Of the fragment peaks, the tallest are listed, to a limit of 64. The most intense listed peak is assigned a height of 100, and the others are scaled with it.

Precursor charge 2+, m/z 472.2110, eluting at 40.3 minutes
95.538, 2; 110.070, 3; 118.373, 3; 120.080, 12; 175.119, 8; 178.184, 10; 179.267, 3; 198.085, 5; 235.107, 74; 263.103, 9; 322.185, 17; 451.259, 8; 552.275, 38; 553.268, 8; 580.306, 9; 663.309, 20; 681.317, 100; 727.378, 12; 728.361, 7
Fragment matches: 681.317 is y5, 235.107 is a2, 552.275 is y4, 663.309 is y5-18, 322.185 is y2, 120.080 is imm. F, 263.103 is b2, 175.119 is y1
Putative peptide: DFETEFR (prob. 0.95)
Mods: none | Theoretical neutral mass: 942.4083 Da | Precursor error: -0.9 ppm | Bonds covered: 4 of 6 | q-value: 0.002 | From protein: Jak pathway signal transduction adaptor molecule (Stam, Q9XTL2) | Observed mass: 942.407 Da

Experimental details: The sample analysed here came from Drosophila melanogaster. The protease used was trypsin. The mass spectrometer used for acquisition was Orbitrap Fusion Lumos.